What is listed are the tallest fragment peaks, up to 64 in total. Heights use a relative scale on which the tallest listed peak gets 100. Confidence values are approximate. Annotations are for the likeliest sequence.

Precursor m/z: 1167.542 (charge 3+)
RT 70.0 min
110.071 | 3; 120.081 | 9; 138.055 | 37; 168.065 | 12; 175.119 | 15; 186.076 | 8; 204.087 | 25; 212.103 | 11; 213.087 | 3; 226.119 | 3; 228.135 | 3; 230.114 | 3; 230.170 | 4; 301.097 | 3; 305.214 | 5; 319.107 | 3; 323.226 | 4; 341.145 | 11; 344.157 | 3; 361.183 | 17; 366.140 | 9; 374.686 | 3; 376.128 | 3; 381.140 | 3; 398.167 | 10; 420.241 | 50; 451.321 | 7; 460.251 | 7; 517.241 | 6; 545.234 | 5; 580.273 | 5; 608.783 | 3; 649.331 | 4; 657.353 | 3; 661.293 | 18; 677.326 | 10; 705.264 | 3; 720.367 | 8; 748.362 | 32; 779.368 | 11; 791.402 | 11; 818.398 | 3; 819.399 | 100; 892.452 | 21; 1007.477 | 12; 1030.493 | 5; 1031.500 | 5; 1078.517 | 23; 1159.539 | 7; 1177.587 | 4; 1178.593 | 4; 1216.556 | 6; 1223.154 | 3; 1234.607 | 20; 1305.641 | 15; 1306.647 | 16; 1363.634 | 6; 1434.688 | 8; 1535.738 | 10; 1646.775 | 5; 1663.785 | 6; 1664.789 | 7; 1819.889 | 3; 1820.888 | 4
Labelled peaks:
| m/z | ion |
|---|---|
| 175.12 | y1 |
| 361.18 | y3 |
| 460.25 | y4 |
| 779.37 | y6 |
| 892.45 | y7 |
| 1007.48 | y8 |
| 1078.52 | y9 |
| 1177.59 | y10 |
| 1234.61 | y11 |
| 1305.64 | y12 |
| 1434.69 | y13 |
| 1535.74 | y14 |
| 1663.79 | y15 |
| 1819.89 | y17 |
| 420.24 | b1 |
| 677.33 | b3 |
| 748.36 | b4 |
| 819.40 | b5 |
| 1030.49 | b7 |
| 1159.54 | b8 |
| 1216.56 | b9 |
| 1363.63 | b10 |
| 344.16 | y3-NH3 |
| 661.29 | y5-NH3 |
| 1646.78 | y15-NH3 |
| 649.33 | a3 |
| 720.37 | a4 |
| 791.40 | a5 |
| 212.10 | internal-PN |
| 228.14 | internal-VQ |
| 230.11 | internal-QT |
| 301.10 | internal-C(+57.02)SA-H2O |
| 319.11 | internal-C(+57.02)SA |
| 341.15 | internal-PNE |
| 376.13 | internal-C(+57.02)SAG |
| 398.17 | internal-PNEG |
| 545.23 | internal-PNEGF |
| 705.26 | internal-PNEGFC(+57.02) |
| 120.08 | Imm-F |
| 305.21 | intact tag |
| 1031.50 | b7 13C |
| 1178.59 | y10 13C |
| 1306.65 | y12 13C |
| 1664.79 | y15 13C |
| 1820.89 | y17 13C |
Best candidate: (+304.21)-DPC(+57.02)AAPNEGFC(+57.02)SAGVQTEAGVADLTW(+31.99)VGER, good, 90%
Mods: a TMTpro tag on the N-terminus, carbamidomethylation on C3, carbamidomethylation on C11 and dioxidation on W26
Elemental formula: C141[13C]7H227N39[15N]2O53S2
Theoretical neutral mass: 3499.5945 Da
Intensity explained: 79%
Source protein: Methylosome protein WDR77 (WDR77, Q9BQA1)
Taxon: Homo sapiens
Neutral mass: 3499.604 Da
Stretches of unproven order: P2-C3, P6-N7, C11-A13, G14-V15, T25-W26, G28-E29

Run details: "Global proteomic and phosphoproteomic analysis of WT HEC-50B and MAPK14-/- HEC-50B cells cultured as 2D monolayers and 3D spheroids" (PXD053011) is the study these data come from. Sample organism: Homo sapiens. Experimental condition: strain: HEC-50B; material: cells; time: 12 days culture; extract: phosphopeptides (Fe-NTA enrichment); mixed conditions: wild type and MAPK14 knockout, 2D monolayer and 3D spheroid; fraction: 2. Proteolysis was carried out with trypsin. Instrument: Orbitrap Exploris 480, HCD.